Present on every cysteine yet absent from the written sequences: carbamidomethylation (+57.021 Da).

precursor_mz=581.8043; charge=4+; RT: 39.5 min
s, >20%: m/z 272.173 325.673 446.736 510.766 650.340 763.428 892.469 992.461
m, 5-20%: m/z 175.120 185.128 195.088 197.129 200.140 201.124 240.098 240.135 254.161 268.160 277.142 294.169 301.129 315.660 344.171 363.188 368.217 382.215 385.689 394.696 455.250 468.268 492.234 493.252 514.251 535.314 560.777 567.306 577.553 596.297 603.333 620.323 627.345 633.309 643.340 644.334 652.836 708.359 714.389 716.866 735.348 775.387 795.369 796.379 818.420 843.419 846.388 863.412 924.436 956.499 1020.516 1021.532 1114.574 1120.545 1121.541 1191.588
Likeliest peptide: HRIQDLEQLAKEQDKESEK (almost certain)
Error: +4.9 ppm
Intensity explained: 65%
Bond coverage: 14 of 18
Precursor neutral mass: 2323.188 Da
Marked peaks: 325.673 -> b5^2+; 650.340 -> b5; 510.766 -> b8^2+; 892.469 -> b7; 446.736 -> b7^2+; 763.428 -> b6; 992.461 -> y8; 1020.516 -> b8; 294.169 -> b2; 382.215 -> b6^2+; 268.160 -> b4^2+; 185.128 -> int(LA); 363.188 -> y3; 620.323 -> y5; 596.297 -> y10^2+; 652.836 -> y11^2+; 633.309 -> b5-NH3; 863.412 -> y7; 846.388 -> y7-NH3; 1191.588 -> y10; 200.140 -> int(AK); 708.359 -> y12-NH3^2+; 492.234 -> y4; 735.348 -> y6; 535.314 -> b4; 644.334 -> y11-NH3^2+; 577.553 -> prec-NH3^4+; 1121.541 -> y9 isotope; 1120.545 -> y9; 560.777 -> y9^2+; 567.306 -> b9^2+; 277.142 -> b2-NH3; 716.866 -> y12^2+

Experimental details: The sample derives from Homo sapiens. Sample details: material: cultured colon cancer cells; method: Q Exactive LC-MS/MS. Enzyme: trypsin. Ions fragmented via HCD.